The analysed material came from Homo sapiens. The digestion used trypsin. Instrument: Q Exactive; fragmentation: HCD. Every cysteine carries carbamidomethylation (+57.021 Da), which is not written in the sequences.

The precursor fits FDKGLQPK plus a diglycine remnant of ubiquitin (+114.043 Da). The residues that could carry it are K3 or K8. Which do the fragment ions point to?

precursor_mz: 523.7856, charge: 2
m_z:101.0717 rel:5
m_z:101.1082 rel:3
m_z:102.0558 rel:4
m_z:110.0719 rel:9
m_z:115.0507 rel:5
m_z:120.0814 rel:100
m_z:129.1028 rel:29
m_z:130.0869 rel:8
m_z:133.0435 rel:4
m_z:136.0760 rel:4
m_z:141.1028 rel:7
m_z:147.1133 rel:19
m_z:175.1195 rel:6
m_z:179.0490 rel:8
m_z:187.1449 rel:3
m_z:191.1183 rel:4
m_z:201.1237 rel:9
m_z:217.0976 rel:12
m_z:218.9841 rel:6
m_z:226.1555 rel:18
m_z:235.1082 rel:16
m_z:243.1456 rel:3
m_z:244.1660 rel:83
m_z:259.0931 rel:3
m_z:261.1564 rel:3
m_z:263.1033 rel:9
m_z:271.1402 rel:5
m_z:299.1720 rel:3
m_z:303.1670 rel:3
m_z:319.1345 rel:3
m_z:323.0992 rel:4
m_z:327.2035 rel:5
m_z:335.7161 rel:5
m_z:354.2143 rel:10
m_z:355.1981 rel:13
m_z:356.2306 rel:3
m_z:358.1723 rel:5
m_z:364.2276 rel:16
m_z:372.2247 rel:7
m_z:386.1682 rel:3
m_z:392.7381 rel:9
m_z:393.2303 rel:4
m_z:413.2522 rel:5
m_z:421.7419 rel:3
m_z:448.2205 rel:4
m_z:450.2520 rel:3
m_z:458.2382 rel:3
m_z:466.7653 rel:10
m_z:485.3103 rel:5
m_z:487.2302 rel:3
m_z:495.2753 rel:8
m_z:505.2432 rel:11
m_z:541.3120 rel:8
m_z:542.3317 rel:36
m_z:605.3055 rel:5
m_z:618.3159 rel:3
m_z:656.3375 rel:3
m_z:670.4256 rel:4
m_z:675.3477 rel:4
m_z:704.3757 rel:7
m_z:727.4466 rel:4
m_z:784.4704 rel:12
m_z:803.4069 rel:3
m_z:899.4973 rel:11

K3 is the modified position, so the peptide reads FDK(+114.04)GLQPK. The signal assigned to y1 at 147.1133, y2 at 244.1660 and y5 at 542.3317 is compatible with K3 and not with K8.

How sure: 0.99
Assigned peaks: 101.07 [imm(Q)], 101.11 [imm(K)], 120.08 [imm(F)], 129.10 [y1-18], 130.09 [y1-17], 147.11 [y1], 226.16 [y2-18], 235.11 [a2], 244.17 [y2], 263.10 [b2], 299.17 [int(GLQ)], 354.21 [y3-18], 355.20 [y3-17], 358.17 [int(DK(+114.04))], 372.22 [y3], 392.74 [y6^2+], 413.25 [int(K(+114.04)GL)], 450.25 [y7^2+], 485.31 [y4], 487.23 [b3-18], 505.24 [b3], 541.31 [int(K(+114.04)GLQ)], 542.33 [y5], 675.35 [b5], 784.47 [y6], 803.41 [b6], 899.50 [y7]